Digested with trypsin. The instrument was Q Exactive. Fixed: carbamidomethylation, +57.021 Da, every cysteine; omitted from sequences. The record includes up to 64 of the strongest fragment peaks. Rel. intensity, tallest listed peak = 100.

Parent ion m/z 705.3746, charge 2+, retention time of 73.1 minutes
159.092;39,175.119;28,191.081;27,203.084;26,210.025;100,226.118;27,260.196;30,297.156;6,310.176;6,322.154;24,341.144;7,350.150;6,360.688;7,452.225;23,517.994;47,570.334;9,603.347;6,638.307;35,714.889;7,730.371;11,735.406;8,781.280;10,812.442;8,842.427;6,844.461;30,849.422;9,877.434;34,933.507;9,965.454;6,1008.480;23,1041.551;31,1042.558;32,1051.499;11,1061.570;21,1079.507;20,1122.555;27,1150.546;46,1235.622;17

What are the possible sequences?
RSVNLCFMAAIK
Certainty: 99%
Competing matches: none close

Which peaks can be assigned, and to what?
1150.546 → b10+
877.434 → b7+
260.196 → y2+
1122.555 → a10+
1008.480 → b8+
1079.507 → b9+
1235.622 → y11-H2O+
730.371 → b6+
570.334 → b5+
350.150 → int. FMA

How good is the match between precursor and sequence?
Against the calculated m/z of 705.3732, the error is +1.9 ppm.